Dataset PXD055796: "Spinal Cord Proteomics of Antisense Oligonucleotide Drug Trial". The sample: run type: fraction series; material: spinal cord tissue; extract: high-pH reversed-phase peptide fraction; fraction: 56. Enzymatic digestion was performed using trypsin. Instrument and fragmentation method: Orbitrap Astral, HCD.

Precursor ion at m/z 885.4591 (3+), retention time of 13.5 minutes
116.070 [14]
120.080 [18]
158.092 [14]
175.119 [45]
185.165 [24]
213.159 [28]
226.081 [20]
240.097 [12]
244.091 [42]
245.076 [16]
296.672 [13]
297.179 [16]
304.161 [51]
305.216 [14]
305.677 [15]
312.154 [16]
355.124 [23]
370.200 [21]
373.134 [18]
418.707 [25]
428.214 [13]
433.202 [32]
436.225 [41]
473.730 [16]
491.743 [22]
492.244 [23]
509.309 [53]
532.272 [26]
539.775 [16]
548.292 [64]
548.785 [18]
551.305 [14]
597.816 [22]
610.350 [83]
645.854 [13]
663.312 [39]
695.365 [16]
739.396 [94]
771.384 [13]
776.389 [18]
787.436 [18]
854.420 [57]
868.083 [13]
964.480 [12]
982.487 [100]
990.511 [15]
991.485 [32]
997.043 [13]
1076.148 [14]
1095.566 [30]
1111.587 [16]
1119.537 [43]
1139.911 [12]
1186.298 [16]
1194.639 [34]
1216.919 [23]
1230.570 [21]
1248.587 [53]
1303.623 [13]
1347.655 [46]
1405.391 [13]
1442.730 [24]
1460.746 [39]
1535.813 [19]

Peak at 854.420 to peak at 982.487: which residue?
Spacing 128.067 -> glutamine (Q), residue mass 128.059.

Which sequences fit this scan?
#1 [TMTpro]-GFTEDQLVLVEQNTLMVEER [very high]

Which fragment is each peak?
- b6, 982.487
- b4, 739.396
- b3, 610.350
- b5, 854.420
- b2, 509.309
- y10, 1248.587
- y2, 304.161
- y11, 1347.655
- y1, 175.119
- y9, 1119.537
- int. DQ, 244.091
- y5, 663.312
- y12, 1460.746
- b8, 1194.639
- y8, 991.485
- y3, 433.202
- b7, 1095.566
- int. LV, 213.159
- y4, 532.272
- int. LV-CO, 185.165
- y12-H2O, 1442.730
- int. EDQ-H2O, 355.124
- y10-H2O, 1230.570
- b11, 1535.813
- int. EDQ, 373.134
- y6, 776.389
- imm F, 120.080
- int. ED, 245.076
- y1-NH3, 158.092
- cleaved tag, 305.216
- b6-H2O, 964.480

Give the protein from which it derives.
Syntaxin-16 (STX16, O14662), residues 217 to 236.